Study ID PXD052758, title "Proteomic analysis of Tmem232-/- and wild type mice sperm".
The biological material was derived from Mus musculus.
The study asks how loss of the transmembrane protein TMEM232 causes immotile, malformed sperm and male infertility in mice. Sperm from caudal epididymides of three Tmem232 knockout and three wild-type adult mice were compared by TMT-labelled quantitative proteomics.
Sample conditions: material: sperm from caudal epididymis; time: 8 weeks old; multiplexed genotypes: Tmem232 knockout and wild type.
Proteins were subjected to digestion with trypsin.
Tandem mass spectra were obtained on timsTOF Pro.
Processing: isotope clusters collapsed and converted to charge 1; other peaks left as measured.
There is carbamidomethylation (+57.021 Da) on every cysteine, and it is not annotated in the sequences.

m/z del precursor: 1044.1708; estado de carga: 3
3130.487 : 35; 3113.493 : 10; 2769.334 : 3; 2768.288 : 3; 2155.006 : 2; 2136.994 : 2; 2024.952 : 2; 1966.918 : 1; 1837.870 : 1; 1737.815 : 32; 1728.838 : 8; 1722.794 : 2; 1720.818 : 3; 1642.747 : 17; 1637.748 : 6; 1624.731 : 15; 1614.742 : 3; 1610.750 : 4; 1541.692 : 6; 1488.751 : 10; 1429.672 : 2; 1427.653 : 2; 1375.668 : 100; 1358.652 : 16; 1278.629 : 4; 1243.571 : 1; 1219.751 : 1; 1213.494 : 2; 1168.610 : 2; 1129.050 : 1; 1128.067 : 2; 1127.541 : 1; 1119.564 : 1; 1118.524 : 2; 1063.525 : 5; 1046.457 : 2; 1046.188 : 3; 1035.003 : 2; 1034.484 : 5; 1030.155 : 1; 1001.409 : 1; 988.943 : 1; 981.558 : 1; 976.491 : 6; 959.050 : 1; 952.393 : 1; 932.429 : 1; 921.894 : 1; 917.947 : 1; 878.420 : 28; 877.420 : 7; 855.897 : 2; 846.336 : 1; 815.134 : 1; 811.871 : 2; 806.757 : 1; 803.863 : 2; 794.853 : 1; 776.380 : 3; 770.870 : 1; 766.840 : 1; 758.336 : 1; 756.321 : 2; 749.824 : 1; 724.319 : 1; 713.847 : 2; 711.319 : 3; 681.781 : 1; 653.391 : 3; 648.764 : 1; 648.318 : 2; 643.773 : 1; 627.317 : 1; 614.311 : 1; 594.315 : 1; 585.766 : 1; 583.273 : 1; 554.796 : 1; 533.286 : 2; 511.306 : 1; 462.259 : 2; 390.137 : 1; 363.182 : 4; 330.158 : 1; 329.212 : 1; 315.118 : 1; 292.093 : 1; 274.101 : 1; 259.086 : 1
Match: TVKPVQQEEEEEDTLPNTSVTQDAVSEK
Posterior probability: 99%
Modified residues: none
Chemical formula: C130H212N34O55
Precursor error: +2.2 ppm
Matched intensity: 75%
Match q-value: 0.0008
Source protein: Phospholipase B1, membrane-associated (Plb1, Q3TTY0)
Taxon: Mus musculus
Stretches of unproven order: T1-K3, P4-Q6, Q7-E12, S26-K28
Fragment matches:
- y13, 1375.668
- parent, 3130.487
- b15-H2O, 1737.815
- b15++, 878.420
- b14, 1642.747
- y13-NH3, 1358.652
- b14-H2O, 1624.731
- y14, 1488.751
- y8, 877.420
- y9, 976.491
- b13, 1541.692
- y10, 1063.525
- b18++, 1034.484
- y12, 1278.629
- y3, 363.182
- a14, 1614.742
- y7, 776.380
- b25, 2768.288
- b6, 653.391
- b19-H2O, 2136.994
- b19, 2155.006
- y5, 533.286
- b20-H2O++, 1118.524
- y4, 462.259
- y6, 648.318
- b12++, 713.847
- b16-H2O++, 917.947
- b17, 1966.918
- b20++, 1127.541
- b3, 329.212